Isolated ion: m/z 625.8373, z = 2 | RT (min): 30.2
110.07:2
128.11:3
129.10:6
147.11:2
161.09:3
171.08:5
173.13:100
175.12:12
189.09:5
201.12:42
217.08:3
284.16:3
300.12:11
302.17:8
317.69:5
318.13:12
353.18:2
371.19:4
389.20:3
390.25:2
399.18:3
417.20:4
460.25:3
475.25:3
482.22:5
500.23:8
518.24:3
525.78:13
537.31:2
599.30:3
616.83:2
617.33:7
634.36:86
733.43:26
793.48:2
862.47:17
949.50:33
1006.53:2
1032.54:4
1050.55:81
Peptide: TVTSEVPFSKR
Reliability: confident, 99%
Other possibilities: none close
Formula: C55H91N15O18
Monoisotopic mass: 1249.6667 Da
Error: -5.3 ppm
Share of listed intensity explained: 93%
Backbone bonds with an ion: 7 of 10
Peptide ends: one end was not made by the enzyme
Residues the ladder does not order: T1-V2, F8-K10
Peak annotations: internal TS-CO 161.09, internal TS-H2O 171.08, a2+ 173.13, y1+ 175.12, internal TS 189.09, b2+ 201.12, internal SE 217.08, b3-H2O+ 284.16, internal TSE-H2O 300.12, b3+ 302.17, y5++ 317.69, internal TSE 318.13, b4-H2O+ 371.19, b4+ 389.20, internal VTSE 417.20, internal PFSK 460.25, y8++ 475.25, b5-H2O+ 500.23, b5+ 518.24, y9++ 525.78, y4+ 537.31, b6-H2O+ 599.30, precursor-H2O++ 616.83, y5+ 634.36, y6+ 733.43, y7+ 862.47, y8+ 949.50, y9-H2O+ 1032.54, y9+ 1050.55

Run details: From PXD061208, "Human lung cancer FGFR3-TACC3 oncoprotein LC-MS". Taxon: Homo sapiens. Protease for the digest: trypsin. Instrument used: Orbitrap Exploris 480. Fragmentation used: HCD.